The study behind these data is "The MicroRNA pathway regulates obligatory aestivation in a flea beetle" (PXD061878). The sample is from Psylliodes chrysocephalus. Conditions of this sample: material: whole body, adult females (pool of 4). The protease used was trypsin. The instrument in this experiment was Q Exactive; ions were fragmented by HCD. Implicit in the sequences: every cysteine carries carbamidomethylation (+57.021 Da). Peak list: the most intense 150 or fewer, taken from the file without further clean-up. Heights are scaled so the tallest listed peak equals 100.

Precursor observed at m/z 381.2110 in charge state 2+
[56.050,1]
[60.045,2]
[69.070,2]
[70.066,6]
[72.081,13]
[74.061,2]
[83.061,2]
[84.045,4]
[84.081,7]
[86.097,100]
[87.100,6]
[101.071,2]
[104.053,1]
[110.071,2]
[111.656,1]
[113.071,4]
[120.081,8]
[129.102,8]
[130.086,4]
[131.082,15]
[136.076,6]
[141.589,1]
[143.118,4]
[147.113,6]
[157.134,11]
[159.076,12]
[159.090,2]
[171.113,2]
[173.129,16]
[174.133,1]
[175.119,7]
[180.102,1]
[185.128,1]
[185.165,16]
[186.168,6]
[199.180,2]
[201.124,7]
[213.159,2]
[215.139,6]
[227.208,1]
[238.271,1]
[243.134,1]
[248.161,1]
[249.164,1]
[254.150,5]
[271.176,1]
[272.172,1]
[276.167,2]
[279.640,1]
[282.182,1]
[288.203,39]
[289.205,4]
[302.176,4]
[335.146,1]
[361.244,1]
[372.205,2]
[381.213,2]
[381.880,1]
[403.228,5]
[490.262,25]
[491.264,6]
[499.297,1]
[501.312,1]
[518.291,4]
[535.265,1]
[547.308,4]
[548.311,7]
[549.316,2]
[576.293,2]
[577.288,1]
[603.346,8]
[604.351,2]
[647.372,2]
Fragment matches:
immonium S	60.045
immonium L/I	86.097
immonium L/I isotope	87.100
a(2)	131.082
b(2)	159.076
internal-SI-CO	173.129
internal-SI-CO isotope	174.133
y(1)	175.119
internal-SI	201.124
b(3)-H2O	254.150
y(2)-NH3	271.176
y(2)	288.203
y(2) isotope	289.205
y(5)++	302.176
precursor-H2O++	372.205
precursor++	381.213
y(3)	403.228
y(4)	490.262
y(4) isotope	491.264
y(5)	603.346
y(5) isotope	604.351
Assignment: ASISDIR
Confidence in the match: good, 95%
Modifications: none; Formula: C31H56N10O12; Error: -0.6 ppm; Share of listed intensity explained: 61%; Cleavages seen: 5 of 6; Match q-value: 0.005; Protein: Dolichyl-diphosphooligosaccharide--protein glycosyltransferase subunit 2 (PSYICH_LOCUS5376, A0A9P0CQR2); Residues: 125-131; Observed mass: 760.407 Da; Order not fixed by the main ion series: A1-S2